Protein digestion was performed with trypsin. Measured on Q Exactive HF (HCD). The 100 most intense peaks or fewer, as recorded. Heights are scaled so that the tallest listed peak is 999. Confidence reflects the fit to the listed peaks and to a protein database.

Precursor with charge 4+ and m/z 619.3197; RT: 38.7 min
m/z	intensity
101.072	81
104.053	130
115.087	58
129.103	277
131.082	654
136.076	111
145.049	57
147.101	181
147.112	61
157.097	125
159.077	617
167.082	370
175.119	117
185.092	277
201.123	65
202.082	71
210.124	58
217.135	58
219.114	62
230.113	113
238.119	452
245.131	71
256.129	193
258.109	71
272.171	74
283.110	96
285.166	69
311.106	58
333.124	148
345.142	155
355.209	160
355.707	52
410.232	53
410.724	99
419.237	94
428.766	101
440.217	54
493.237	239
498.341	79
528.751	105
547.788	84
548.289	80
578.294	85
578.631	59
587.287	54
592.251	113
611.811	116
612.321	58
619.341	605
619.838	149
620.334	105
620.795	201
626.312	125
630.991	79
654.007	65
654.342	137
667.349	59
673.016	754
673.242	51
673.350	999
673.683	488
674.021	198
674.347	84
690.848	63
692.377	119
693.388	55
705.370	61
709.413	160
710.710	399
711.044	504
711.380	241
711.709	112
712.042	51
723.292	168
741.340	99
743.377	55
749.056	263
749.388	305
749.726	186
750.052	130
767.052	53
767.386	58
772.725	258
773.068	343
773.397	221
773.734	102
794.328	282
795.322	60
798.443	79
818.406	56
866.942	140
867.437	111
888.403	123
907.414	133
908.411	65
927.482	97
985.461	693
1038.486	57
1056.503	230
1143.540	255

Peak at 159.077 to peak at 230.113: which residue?
Observed 71.036, residue mass 71.037, matched to alanine (A).

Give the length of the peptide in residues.
Residues: 26.

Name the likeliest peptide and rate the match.
SAADLGARPPSAGTGAGAEQPPSRPR - near certain, 99%

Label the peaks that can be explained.
* 175.119 = y(1)
* 272.171 = y(2)
* 709.413 = y(6)
* 355.209 = y(6)(2+)
* 419.237 = y(7)(2+)
* 611.811 = y(12)(2+)
* 818.406 = y(17)(2+)
* 866.942 = y(18)(2+)
* 578.294 = y(18)(3+)
* 654.007 = y(20)(3+)
* 673.016 = y(21)(3+)
* 710.710 = y(22)(3+)
* 749.056 = y(23)(3+)
* 772.725 = y(24)(3+)
* 159.077 = b(2)
* 230.113 = b(3)
* 345.142 = b(4)
* 547.788 = b(12)(2+)
* 690.848 = b(16)(2+)
* 692.377 = y(6)-17
* 410.232 = y(7)-18(2+)
* 410.724 = y(7)-17(2+)
* 440.217 = b(5)-18
* 131.082 = a(2)
* 238.119 = internal-PSA-18
* 256.129 = internal-PSA
* 258.109 = internal-AAD
* 285.166 = internal-GAR
* 101.072 = immonium Q
* 548.289 = b(12)(2+)+i
* 578.631 = y(18)(3+)+i
* 654.342 = y(20)(3+)+i
* 673.350 = y(21)(3+)+i
* 673.683 = y(21)(3+)+2i
* 674.021 = y(21)(3+)+3i
* 711.044 = y(22)(3+)+i
* 711.380 = y(22)(3+)+2i
* 711.709 = y(22)(3+)+3i
* 749.388 = y(23)(3+)+i
* 749.726 = y(23)(3+)+2i
* 867.437 = y(18)(2+)+i

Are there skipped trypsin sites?
The peptide contains none.

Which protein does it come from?
Fibrocystin-L (CHLRE_07g340450v5, A0A2K3DKH4), residues 4847 to 4872.

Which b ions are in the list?
b2, b3, b4, b12 and b16.

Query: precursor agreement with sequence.
The deviation from the calculated m/z of 619.3178 is +3.0 ppm.